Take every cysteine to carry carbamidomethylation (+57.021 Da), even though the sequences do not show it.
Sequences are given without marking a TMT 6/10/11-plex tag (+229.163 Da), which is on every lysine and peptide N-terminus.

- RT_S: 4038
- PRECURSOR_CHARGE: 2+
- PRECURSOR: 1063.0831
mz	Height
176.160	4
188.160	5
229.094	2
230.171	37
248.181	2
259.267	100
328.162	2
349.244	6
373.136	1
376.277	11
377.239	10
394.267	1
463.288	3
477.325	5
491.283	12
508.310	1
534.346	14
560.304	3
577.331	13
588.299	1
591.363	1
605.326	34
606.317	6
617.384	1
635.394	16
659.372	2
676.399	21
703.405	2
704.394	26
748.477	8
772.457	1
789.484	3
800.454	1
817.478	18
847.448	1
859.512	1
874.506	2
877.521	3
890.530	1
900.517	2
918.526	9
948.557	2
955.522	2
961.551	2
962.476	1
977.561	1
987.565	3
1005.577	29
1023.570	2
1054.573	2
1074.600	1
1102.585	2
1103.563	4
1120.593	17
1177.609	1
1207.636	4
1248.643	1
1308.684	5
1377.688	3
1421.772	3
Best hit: FNNVLTSN[Deamidated]GAEITGTK (0.95)
Modifications: deamidation on N8
Elemental formula: C87[13C]8H155N21[15N]2O31
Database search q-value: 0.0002
Species: Bacillus subtilis
Measured neutral mass: 2124.152 Da
Assignments: 376.277 y1 | 477.325 y2 | 534.346 y3 | 635.394 y4 | 748.477 y5 | 877.521 y6 | 948.557 y7 | 1005.577 y8 | 1207.636 y10 | 1308.684 y11 | 1421.772 y12 | 377.239 b1 | 491.283 b2 | 605.326 b3 | 704.394 b4 | 817.478 b5 | 918.526 b6 | 1120.593 b8 | 1177.609 b9 | 1248.643 b10 | 1377.688 b11 | 617.384 y4-H2O | 859.512 y6-H2O | 588.299 b3-NH3 | 800.454 b5-NH3 | 900.517 b6-H2O | 1102.585 b8-H2O | 1103.563 b8-NH3 | 349.244 a1 | 463.288 a2 | 577.331 a3 | 676.399 a4 | 789.484 a5 | 890.530 a6 | 1054.573 precursor-NH3^2 | 229.094 int. NN | 328.162 int. NNV | 373.136 int. N[Deamidated]GAE | 230.171 cleaved tag

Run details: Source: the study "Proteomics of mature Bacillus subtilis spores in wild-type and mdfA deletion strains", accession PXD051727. The specimen is from Bacillus subtilis PY79. Sample details: strain: PY79; material: mature spores; extract: high pH reversed-phase peptide fraction; fraction: 5. Digestion enzyme: trypsin. Instrument used: Orbitrap Fusion.